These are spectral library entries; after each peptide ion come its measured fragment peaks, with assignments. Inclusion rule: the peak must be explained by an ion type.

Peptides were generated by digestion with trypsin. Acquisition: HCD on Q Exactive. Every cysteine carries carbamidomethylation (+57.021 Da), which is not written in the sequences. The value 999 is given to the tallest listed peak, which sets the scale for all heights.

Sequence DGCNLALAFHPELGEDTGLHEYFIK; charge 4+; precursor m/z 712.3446
<peaks>
(256.17 : 206) = internal ALA
(260.20 : 218) = y2
(299.17 : 235) = internal NLA
(300.16 : 283) = internal ELG
(315.08 : 179) = b3-H2O
(333.09 : 474) = b3
(356.17 : 398) = internal AFH
(407.26 : 201) = y3
(418.72 : 347) = y6++
(430.10 : 234) = b4-NH3
(447.13 : 246) = b4
(503.77 : 176) = y8++
(554.30 : 372) = y9++
(560.21 : 309) = b5
(570.33 : 269) = y4
(699.37 : 229) = y5
(701.68 : 170) = y18+++
(739.37 : 234) = y19+++
(763.05 : 375) = y20+++
(763.39 : 609) = y20+++ isotope
(836.43 : 383) = y6
(874.43 : 999) = y15++
(1052.01 : 239) = y18++
(1107.58 : 231) = y9
(1108.56 : 328) = y19++
(1408.67 : 210) = y12
(1409.68 : 214) = y12 isotope
(1521.76 : 219) = y13
(1747.85 : 291) = y15
</peaks>
Certainty: confident, 99%

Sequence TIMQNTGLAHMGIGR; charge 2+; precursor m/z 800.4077
<peaks>
(110.07 : 43) = immonium H
(175.12 : 81) = y1
(187.14 : 999) = a2
(198.09 : 26) = internal NT-H2O
(215.11 : 33) = y2-NH3
(215.14 : 624) = b2
(216.10 : 53) = internal NT
(232.14 : 221) = y2
(243.11 : 45) = internal QN
(260.11 : 261) = internal MQ
(328.17 : 27) = b3-H2O
(345.22 : 35) = y3
(346.18 : 88) = b3
(374.15 : 74) = internal MQN
(402.25 : 312) = y4
(474.24 : 27) = b4
(475.20 : 28) = internal MQNT
(506.77 : 35) = y10++
(533.29 : 274) = y5
(555.28 : 27) = y11-NH3++
(563.79 : 70) = y11++
(588.28 : 29) = b5
(618.82 : 67) = y12-H2O++
(619.31 : 127) = y12-NH3++
(627.82 : 70) = y12++
(653.32 : 25) = y6-NH3
(670.34 : 308) = y6
(684.34 : 41) = y13-H2O++
(693.34 : 175) = y13++
(741.38 : 368) = y7
(791.90 : 48) = p-NH3++
(854.47 : 119) = y8
(911.49 : 438) = y9
(994.52 : 30) = y10-H2O
(1012.54 : 336) = y10
(1067.53 : 33) = b10
(1108.57 : 35) = y11-H2O
(1109.56 : 95) = y11-NH3
(1126.58 : 478) = y11
(1236.63 : 36) = y12-H2O
(1237.61 : 120) = y12-NH3
(1254.64 : 206) = y12
(1385.68 : 230) = y13
</peaks>
Certainty: confident, 99%

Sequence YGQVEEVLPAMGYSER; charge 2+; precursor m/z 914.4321
<peaks>
(136.08 : 209) = immonium Y
(169.10 : 21) = internal PA
(175.12 : 128) = y1
(186.09 : 104) = internal GQ
(193.10 : 31) = a2
(200.14 : 42) = internal QV-CO
(201.12 : 37) = internal VE-CO
(211.11 : 21) = internal VE-H2O
(221.09 : 103) = b2
(228.13 : 40) = internal QV
(229.12 : 90) = internal VE
(259.09 : 48) = internal EE
(285.16 : 61) = internal GQV
(321.16 : 52) = a3
(332.12 : 21) = b3-NH3
(340.15 : 45) = internal VEE-H2O
(349.15 : 484) = b3
(358.16 : 131) = internal VEE
(391.19 : 43) = y3
(414.20 : 31) = internal GQVE
(420.22 : 65) = a4
(448.22 : 90) = b4
(457.23 : 40) = internal VEEV
(554.26 : 22) = y4
(559.25 : 28) = b5-H2O
(577.26 : 41) = b5
(611.28 : 89) = y5
(688.29 : 22) = b6-H2O
(706.30 : 48) = b6
(742.32 : 44) = y6
(805.37 : 39) = b7
(813.36 : 34) = y7
(893.38 : 55) = y8-NH3
(910.41 : 999) = y8
(1023.49 : 392) = y9
(1122.56 : 200) = y10
(1233.59 : 21) = y11-H2O
(1251.60 : 203) = y11
(1252.61 : 206) = y11 isotope
(1362.63 : 35) = y12-H2O
(1363.64 : 37) = y12-H2O isotope
(1380.65 : 310) = y12
(1381.65 : 322) = y12 isotope
(1479.71 : 102) = y13
(1480.72 : 147) = y13 isotope
</peaks>
Certainty: confident, 99%

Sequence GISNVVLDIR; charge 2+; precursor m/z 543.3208
<peaks>
(86.10 : 999) = immonium L/I
(112.09 : 30) = immonium R-NH3
(143.12 : 940) = a2
(158.09 : 49) = y1-NH3
(171.11 : 270) = b2
(175.12 : 258) = y1
(186.12 : 48) = internal NV-CO
(201.12 : 70) = internal IS
(202.08 : 283) = internal SN
(214.12 : 36) = internal NV
(240.13 : 38) = b3-H2O
(258.14 : 55) = b3
(271.18 : 40) = y2-NH3
(288.20 : 926) = y2
(301.15 : 98) = internal SNV
(354.18 : 37) = b4-H2O
(355.16 : 44) = b4-NH3
(403.23 : 79) = y3
(454.23 : 38) = b5-NH3
(471.25 : 36) = b5
(516.31 : 183) = y4
(615.38 : 454) = y5
(714.45 : 138) = y6
(828.49 : 82) = y7
(898.50 : 33) = y8-NH3
(915.52 : 218) = y8
</peaks>
Certainty: confident, 99%

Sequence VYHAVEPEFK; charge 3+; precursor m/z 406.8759
<peaks>
(102.06 : 915) = immonium E
(110.07 : 624) = immonium H
(120.08 : 446) = immonium F
(129.10 : 600) = y1-H2O
(130.09 : 275) = y1-NH3
(136.08 : 232) = immonium Y
(147.11 : 634) = y1
(181.11 : 71) = internal HA-CO
(199.11 : 173) = internal EP-CO
(209.09 : 92) = internal EP-H2O
(209.10 : 234) = internal HA
(227.10 : 555) = internal EP
(235.14 : 59) = a2
(260.64 : 425) = y4++
(273.13 : 200) = internal YH-CO
(276.17 : 133) = y2-H2O
(294.18 : 999) = y2
(301.13 : 829) = internal YH
(308.17 : 92) = internal HAV
(372.17 : 321) = internal YHA
(374.17 : 182) = internal PEF
(382.19 : 60) = b3-H2O
(400.20 : 461) = b3
(405.21 : 249) = y3-H2O
(423.22 : 127) = y3
(437.21 : 108) = internal HAVE
(443.24 : 191) = a4
(469.74 : 79) = y8-H2O++
(471.24 : 531) = b4
(478.75 : 157) = y8++
(520.28 : 697) = y4
(542.31 : 69) = a5
(560.28 : 87) = y9++
(570.30 : 201) = b5
(631.31 : 175) = y5-H2O
(649.32 : 61) = y5
(699.35 : 96) = b6
(748.39 : 63) = y6
(801.41 : 83) = y7-H2O
(819.42 : 245) = y7
</peaks>
Certainty: confident, 99%